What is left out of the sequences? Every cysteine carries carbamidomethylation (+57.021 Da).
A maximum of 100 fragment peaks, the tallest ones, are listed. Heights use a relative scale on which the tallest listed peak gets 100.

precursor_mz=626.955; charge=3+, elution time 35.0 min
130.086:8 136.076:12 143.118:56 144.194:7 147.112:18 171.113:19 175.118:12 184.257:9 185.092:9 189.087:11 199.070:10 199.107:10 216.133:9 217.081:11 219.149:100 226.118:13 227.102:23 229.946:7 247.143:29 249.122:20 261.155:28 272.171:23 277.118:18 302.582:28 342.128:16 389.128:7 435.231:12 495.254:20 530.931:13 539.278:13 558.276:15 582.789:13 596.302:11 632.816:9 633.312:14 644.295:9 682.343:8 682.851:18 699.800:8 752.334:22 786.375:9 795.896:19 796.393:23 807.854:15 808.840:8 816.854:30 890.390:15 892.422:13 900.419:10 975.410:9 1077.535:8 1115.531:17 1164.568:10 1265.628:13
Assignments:
y(1)	147.112
y(2)	261.155
y(4)	495.254
y(5)	596.302
y(6)	786.375
y(7)	900.419
y(9)(2+)	558.276
y(11)(2+)	644.295
y(13)(2+)	752.334
y(14)(2+)	816.854
y(15)(2+)	890.390
b(2)	247.143
y(1)-NH3	130.086
y(14)-H2O(2+)	807.854
a(2)	219.149
int. SEGD	389.128
Candidate peptides:
1. VFESEGDSKNW[Trp->Kynurenin]TSFNK (highly likely, 90%)
Mods: oxidation to kynurenine on W11
Theoretical neutral mass: 1877.8432 Da
Backbone bonds with an ion: 11 of 15
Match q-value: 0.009
Source protein: Phosphatidylserine decarboxylase (ASPBRDRAFT_49221, A0A1L9U396)
Location: 142-157
Organism: Aspergillus brasiliensis
Observed mass: 1877.843 Da

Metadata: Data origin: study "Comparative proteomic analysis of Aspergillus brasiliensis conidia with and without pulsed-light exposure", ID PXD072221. Organism of origin: Aspergillus brasiliensis CBS 101740. Experimental condition: strain: CBS 101740; material: conidia; treatment: untreated control; dose: 0 J/cm2. The digestion used trypsin. The experiment used Q Exactive HF as its mass spectrometer.